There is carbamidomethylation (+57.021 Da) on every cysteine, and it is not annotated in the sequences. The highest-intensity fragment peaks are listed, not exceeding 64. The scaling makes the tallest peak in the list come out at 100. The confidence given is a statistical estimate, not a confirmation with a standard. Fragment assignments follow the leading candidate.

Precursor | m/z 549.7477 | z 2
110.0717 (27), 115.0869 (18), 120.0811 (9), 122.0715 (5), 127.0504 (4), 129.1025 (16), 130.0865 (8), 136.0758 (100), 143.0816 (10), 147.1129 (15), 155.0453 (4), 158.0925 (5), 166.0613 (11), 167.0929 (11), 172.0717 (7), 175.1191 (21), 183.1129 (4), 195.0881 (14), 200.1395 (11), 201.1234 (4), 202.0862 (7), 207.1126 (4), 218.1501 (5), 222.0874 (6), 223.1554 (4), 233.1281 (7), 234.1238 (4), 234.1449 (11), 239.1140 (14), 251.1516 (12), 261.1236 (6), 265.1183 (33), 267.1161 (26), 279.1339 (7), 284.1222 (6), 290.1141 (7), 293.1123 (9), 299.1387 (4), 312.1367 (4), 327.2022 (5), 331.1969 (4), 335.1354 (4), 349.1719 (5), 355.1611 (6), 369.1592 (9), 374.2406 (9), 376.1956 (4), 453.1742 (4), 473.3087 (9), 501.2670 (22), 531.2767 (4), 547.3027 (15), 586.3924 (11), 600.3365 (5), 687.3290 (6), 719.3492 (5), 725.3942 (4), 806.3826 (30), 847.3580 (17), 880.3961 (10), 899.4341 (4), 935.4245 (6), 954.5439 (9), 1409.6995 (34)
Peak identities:
175.1191 → y1+ +R
547.3027 → y4+ +MLQ
719.3492 → y6+ +GD
806.3826 → y7+ +S
935.4245 → y8+ +E
293.1123 → b2+ +YE
158.0925 → y1-NH3+
265.1183 → a2+
136.0758 → imm. Y
Suggested sequence: YESGDMLQR
ID confidence: very strong
Mods: none | Precursor error: -0.3 ppm | Cleavages seen: 5 of 8 | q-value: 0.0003 | Precursor neutral mass: 1097.481 Da

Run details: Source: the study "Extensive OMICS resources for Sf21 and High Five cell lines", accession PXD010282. The study covers Spodoptera frugiperda and Trichoplusia ni. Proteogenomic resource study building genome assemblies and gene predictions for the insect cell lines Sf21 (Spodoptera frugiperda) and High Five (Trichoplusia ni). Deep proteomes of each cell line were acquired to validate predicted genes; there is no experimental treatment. Experimental condition: strain: Sf21; material: cells; extract: tryptic peptides, high pH reversed-phase prefractionated; method: MaxQuant Andromeda peak list, HCD FTMS. Protein digestion was performed with trypsin. Fragment m/z values are singly charged equivalents where a charge could be assigned, and as recorded otherwise.